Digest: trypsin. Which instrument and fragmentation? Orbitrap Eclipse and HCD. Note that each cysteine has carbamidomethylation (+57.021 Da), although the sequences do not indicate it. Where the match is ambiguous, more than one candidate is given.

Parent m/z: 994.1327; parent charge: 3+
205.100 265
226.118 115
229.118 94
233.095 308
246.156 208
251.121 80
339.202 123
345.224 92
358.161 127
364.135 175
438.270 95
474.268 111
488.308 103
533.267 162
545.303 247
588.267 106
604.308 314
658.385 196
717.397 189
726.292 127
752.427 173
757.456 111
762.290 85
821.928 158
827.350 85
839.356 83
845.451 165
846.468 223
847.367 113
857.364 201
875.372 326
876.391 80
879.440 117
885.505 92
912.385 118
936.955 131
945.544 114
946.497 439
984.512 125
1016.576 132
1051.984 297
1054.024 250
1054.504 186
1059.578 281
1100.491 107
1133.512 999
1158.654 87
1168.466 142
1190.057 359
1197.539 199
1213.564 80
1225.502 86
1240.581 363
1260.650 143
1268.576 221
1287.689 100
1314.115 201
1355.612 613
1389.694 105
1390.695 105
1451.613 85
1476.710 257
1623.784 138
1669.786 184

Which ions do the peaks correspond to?
m/z 246.156: y2 +AR
m/z 533.267: y5 +TAD
m/z 604.308: y6 +A
m/z 717.397: y7 +L
m/z 845.451: y8 +Q
m/z 946.497: y9 +T
m/z 1059.578: y10 +L
m/z 1158.654: y11 +V
m/z 1287.689: y12 +E
m/z 827.350: b6
m/z 1168.466: b9 +PED
m/z 1225.502: b10 +G
m/z 1451.613: b12 +PE
m/z 726.292: b12++
m/z 847.367: b14++ +LE
m/z 358.161: internal-EEV

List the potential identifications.
SFCERFPEDGPELEEVLTQLATADAR
Certainty: 99%
Apparently also in the isolation window: TMMFSEDEAVCVVDLLK, 2+, precursor 993.96. Ions: b2 233.095, b3 364.135, y4 488.308, y8 945.544, y9 1016.576, y11 1260.650, y12 1389.694